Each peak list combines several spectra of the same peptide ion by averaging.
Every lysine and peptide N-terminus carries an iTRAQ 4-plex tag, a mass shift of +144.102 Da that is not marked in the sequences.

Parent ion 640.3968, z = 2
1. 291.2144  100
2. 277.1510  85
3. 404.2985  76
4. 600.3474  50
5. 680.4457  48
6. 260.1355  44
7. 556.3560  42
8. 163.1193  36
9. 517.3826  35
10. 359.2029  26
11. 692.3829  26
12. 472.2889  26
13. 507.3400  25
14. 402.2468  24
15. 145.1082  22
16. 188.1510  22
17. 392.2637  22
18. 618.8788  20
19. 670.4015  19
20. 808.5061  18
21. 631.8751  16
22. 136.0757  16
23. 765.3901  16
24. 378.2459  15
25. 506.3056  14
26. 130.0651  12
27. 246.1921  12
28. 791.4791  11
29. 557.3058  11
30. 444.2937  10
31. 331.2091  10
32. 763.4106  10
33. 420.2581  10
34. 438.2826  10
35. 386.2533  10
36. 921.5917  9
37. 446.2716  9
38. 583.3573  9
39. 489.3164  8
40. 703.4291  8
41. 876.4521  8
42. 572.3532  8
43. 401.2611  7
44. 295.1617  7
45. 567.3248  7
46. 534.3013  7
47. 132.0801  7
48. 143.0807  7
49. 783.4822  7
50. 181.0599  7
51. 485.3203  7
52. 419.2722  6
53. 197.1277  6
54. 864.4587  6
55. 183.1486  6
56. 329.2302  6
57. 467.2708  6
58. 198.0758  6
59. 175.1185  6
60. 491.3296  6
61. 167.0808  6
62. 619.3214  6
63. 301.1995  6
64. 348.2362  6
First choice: DVLQYILK - 0.99
Formula: C55[13C]6H102N12[15N]2O15
Calculated mass: 1278.7791 Da
Intensity explained: 53%
Order not shown by the fragments: none
Peaks accounted for:
mz,ion
291.2144,y1
277.1510,internal YI
404.2985,y2
600.3474,b4
680.4457,y4
260.1355,b1
517.3826,y3
359.2029,b2
472.2889,b3
145.1082,tag ion
808.5061,y5
136.0757,imm. Y
791.4791,y5-NH3
444.2937,a3
331.2091,a2
763.4106,b5
921.5917,y6
572.3532,a4

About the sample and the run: This sample is of Plasmodium falciparum origin. Peptide fragmentation: HCD.